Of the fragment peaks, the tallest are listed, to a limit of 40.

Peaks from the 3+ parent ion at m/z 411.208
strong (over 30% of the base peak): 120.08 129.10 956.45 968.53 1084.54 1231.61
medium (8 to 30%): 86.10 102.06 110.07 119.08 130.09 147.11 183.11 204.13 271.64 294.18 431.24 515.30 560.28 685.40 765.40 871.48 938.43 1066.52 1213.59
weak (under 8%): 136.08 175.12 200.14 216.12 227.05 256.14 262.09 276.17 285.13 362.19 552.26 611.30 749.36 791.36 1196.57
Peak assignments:
- y(1)+, 147.11
- y(2)+, 294.18
- y(3)+, 431.24
- y(3)++, 216.12
- y(4)+, 560.28
- y(8)+, 956.45
- y(9)+, 1084.54
- y(9)+++, 362.19
- b(2)+, 276.17
- b(8)+, 938.43
- y(1)-H2O+, 129.10
- y(1)-NH3+, 130.09
- y(4)-H2O++, 271.64
- y(9)-H2O+, 1066.52
- precursor+, 1231.61
- int. HF, 285.13
- imm. L/I, 86.10
- imm. E, 102.06
- imm. H, 110.07
- imm. F, 120.08
Best match: FKD[Dehydrated]LGEEHFK (0.75) or FKDLGE[Dehydrated]EHFK (0.10) or something unlisted (0.15)
Localization is not certain.
Source protein: Albumin (ALB, P02769)
Location: 35-44
Species: Bos taurus

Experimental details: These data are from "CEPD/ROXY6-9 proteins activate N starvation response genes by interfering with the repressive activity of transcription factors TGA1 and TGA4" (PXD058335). The sample was sourced from Arabidopsis thaliana. Digestion protease: trypsin. The measurements were made on Q Exactive HF. Processing: isotope clusters collapsed and converted to charge 1; other peaks left as measured.